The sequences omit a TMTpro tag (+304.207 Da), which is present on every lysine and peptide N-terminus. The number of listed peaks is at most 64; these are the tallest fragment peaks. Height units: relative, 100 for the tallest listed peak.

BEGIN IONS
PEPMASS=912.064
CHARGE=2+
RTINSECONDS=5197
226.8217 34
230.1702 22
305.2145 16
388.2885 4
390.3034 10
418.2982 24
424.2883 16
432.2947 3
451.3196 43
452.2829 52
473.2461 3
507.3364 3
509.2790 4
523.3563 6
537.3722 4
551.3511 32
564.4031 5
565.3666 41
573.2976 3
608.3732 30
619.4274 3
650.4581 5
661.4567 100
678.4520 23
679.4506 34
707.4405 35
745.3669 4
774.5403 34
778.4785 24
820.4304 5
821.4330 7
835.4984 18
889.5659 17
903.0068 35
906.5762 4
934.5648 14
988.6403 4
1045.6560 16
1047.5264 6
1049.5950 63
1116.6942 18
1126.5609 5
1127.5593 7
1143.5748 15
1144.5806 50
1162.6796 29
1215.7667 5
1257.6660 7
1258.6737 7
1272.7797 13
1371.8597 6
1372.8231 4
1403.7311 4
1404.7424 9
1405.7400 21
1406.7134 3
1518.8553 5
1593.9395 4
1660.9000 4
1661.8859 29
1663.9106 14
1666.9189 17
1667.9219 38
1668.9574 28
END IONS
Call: FVGVAGVDLPLK (confidence 99%)
Modifications: only the fixed ones
From protein: Methyl-accepting chemotaxis protein (mcp, Q6MNZ1)
Species: Bdellovibrio bacteriovorus
Neutral mass: 1822.113 Da
Order taken from the database: none
Ions assigned: 305.21: intact tag, 424.29: a(1), 451.32: y(1), 452.28: b(1), 523.36: a(2), 551.35: b(2), 564.40: y(2), 608.37: b(3), 661.46: y(3), 679.45: a(4), 707.44: b(4), 774.54: y(4), 778.48: b(5), 835.50: b(6), 889.57: y(5), 906.58: a(7), 934.56: b(7), 988.64: y(6), 1045.66: y(7), 1049.60: b(8), 1116.69: y(8), 1162.68: b(9), 1215.77: y(9), 1272.78: y(10), 1371.86: y(11), 1372.82: b(11)

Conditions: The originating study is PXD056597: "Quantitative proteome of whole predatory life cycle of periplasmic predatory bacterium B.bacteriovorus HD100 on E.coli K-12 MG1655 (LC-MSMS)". The sample derives from Bdellovibrio bacteriovorus HD100. Experimental condition: strain: HD100 and K-12 MG1655; material: cell pellet; genotype: wild type; medium: Ca/HEPES buffer. Digestion: trypsin. The instrument used was Orbitrap Fusion Lumos.